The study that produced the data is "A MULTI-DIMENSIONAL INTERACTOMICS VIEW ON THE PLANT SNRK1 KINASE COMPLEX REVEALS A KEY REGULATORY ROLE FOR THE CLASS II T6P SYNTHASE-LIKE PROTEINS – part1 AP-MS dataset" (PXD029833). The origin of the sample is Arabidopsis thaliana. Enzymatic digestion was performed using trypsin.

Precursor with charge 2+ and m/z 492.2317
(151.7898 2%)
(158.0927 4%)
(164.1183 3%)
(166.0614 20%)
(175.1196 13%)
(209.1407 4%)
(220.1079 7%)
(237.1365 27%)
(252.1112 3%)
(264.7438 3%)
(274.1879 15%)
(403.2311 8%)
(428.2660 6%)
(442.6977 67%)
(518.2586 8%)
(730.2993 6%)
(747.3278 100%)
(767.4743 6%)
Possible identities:
* VHNDDEVR - 99%
Modifications: none | Formula: C39H62N14O16 | Theoretical neutral mass: 982.4468 Da | Intensity explained: 84% | Residues whose order the peaks leave open: N3-D4
Ion assignments:
158.0927 → y1-NH3
175.1196 → y1
209.1407 → a2
237.1365 → b2
252.1112 → internal HN
274.1879 → y2
403.2311 → y3
442.6977 → y7++
518.2586 → y4
730.2993 → y6-NH3
747.3278 → y6